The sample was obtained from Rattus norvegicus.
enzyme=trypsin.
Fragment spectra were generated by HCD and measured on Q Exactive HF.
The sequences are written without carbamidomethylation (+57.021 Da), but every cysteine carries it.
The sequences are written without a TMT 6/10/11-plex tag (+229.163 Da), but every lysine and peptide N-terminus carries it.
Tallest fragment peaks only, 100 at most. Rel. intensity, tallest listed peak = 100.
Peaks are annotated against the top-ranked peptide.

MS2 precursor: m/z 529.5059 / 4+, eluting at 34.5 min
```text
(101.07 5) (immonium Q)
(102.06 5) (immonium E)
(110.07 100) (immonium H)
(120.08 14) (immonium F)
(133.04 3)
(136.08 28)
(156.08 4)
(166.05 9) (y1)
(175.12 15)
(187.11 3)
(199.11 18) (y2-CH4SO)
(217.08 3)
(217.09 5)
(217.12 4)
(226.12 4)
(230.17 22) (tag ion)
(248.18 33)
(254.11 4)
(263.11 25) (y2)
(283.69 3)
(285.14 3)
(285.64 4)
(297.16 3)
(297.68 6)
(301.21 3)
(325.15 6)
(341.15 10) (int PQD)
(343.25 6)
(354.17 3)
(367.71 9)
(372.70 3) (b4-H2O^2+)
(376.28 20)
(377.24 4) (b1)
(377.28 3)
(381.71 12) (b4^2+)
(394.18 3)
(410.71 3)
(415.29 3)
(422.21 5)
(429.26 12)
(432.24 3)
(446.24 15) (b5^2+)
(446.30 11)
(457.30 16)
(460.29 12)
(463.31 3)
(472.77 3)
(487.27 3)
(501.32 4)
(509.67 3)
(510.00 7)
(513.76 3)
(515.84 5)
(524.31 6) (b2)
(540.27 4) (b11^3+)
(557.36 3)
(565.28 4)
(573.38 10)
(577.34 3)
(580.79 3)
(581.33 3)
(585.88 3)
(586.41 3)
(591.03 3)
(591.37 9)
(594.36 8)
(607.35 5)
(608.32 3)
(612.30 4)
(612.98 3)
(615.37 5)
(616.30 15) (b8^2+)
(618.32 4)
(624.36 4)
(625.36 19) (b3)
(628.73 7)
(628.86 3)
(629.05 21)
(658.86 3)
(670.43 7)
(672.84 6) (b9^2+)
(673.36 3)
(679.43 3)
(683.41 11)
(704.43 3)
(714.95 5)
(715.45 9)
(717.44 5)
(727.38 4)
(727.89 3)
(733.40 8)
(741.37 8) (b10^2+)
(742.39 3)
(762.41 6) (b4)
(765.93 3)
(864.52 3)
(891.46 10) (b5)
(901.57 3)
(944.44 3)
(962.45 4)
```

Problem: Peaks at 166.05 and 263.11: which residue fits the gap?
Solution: The difference is 97.06, which corresponds to proline (P), residue mass 97.05.

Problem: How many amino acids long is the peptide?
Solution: It has 15 residues.

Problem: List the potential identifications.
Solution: FFTHEPQDIHHFSPM(+15.99)
Assignment confidence: confident, 98%
Alternative assignments: n/a

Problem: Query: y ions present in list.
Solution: y1 and y2.

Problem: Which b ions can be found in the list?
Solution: b1, b2, b3, b4, b5, b8, b9, b10 and b11.